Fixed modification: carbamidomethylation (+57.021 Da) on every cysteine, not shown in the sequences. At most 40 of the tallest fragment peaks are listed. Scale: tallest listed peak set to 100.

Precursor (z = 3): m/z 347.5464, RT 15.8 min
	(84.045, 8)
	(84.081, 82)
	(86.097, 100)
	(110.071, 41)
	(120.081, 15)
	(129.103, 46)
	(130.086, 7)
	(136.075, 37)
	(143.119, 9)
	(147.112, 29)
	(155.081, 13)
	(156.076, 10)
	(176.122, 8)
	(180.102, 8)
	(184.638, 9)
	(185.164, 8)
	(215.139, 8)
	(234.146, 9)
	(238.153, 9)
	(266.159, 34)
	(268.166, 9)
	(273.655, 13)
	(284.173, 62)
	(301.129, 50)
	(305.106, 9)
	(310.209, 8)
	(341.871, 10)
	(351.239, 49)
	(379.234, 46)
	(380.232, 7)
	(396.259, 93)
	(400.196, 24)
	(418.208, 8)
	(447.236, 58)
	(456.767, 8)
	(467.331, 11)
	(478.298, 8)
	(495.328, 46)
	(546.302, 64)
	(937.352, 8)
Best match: KGPLVVYHK (confidence 0.99)
Mods: none
Elemental formula: C50H81N13O11
Explained intensity: 83%
Bond coverage: 6 of 8
From protein: Large ribosomal subunit protein uL4 C-terminal domain-containing protein (PSYICH_LOCUS5565, A0A9P0CRF0)
Organism: Psylliodes chrysocephalus
Ion assignments:
imm. K-NH3: 84.08
imm. L/I: 86.10
imm. H: 110.07
y1-H2O: 129.10
y1-NH3: 130.09
imm. Y: 136.08
y1: 147.11
int(GP): 155.08
y2-H2O: 266.16
int(GPL): 268.17
y4++: 273.66
y2: 284.17
int(YH): 301.13
int(PLV): 310.21
prec-NH3+++: 341.87
b7++: 379.23
b4: 396.26
int(VYH): 400.20
y3: 447.24
y8++: 456.77
a5: 467.33
b5-NH3: 478.30
b5: 495.33
y4: 546.30

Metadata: The sample was obtained from Psylliodes chrysocephalus. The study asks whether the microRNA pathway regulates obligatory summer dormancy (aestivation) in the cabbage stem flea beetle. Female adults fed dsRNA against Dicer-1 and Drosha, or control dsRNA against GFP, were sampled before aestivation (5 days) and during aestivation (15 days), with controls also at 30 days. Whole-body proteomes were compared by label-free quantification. The sample: material: whole body, adult females (pool of 4). Digestion of the proteins employed trypsin. The spectra come from Q Exactive, and fragmentation was by HCD.